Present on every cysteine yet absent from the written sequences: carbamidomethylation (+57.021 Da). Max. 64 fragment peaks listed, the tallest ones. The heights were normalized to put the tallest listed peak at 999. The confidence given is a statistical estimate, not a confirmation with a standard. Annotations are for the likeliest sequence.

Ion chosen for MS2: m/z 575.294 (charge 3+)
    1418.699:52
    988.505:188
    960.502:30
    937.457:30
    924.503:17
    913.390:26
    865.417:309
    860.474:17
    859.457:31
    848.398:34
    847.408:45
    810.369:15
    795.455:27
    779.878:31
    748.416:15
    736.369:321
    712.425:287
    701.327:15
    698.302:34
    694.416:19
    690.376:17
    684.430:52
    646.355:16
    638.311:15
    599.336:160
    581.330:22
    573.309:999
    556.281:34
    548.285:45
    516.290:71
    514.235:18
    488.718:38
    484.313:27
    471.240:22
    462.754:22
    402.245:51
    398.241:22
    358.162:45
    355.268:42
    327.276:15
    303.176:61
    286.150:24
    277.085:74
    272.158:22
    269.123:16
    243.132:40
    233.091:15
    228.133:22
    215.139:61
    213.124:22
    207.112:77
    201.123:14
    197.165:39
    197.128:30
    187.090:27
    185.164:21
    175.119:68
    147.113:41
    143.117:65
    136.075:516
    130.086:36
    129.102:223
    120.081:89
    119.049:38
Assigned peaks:
- 175.119: y1 +R
- 303.176: y2 +Q
- 402.245: y3 +V
- 516.290: y4 +N
- 573.309: y5 +G
- 736.369: y6 +Y
- 865.417: y7 +E
- 355.268: b3 +KII
- 484.313: b4 +E
- 599.336: b5 +D
- 712.425: b6 +I
- 859.457: b7 +M(ox)
- 988.505: b8 +E
- 286.150: y2-NH3
- 556.281: y5-NH3
- 847.408: y7-H2O
- 848.398: y7-NH3
- 581.330: b5-H2O
- 694.416: b6-H2O
- 795.455: b7-CH4SO
- 924.503: b8-CH4SO
- 327.276: a3
- 684.430: a6
- 960.502: a8
- 215.139: int(IE-CO)
- 228.133: int(VQ)
- 243.132: int(IE)
- 277.085: int(M(ox)E)
- 358.162: int(IED)
- 471.240: int(IIED)
- 136.075: imm(Y)
Peptide candidates:
* KIIEDIM(ox)EYGNVQR (99%)
Elemental formula: C74H122N20O25S
Share of listed intensity explained: 76%
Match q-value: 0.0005
Measured neutral mass: 1722.860 Da

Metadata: Taxon: Flavobacterium johnsoniae. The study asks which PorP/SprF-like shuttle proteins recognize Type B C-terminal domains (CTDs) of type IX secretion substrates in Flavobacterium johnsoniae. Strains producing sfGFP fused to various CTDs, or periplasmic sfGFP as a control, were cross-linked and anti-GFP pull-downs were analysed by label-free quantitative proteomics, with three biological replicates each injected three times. Sample details: strain: CJ1827 (streptomycin-resistant derivative of ATCC 17061); material: cell lysate; medium: Casitone Yeast Extract (CYE); extract: anti-GFP co-immunoprecipitation after DSSO cross-linking. The peptides result from digestion with trypsin. The mass spectrometer was Q Exactive Plus. Fragment m/z values are singly charged equivalents where a charge could be assigned, and as recorded otherwise.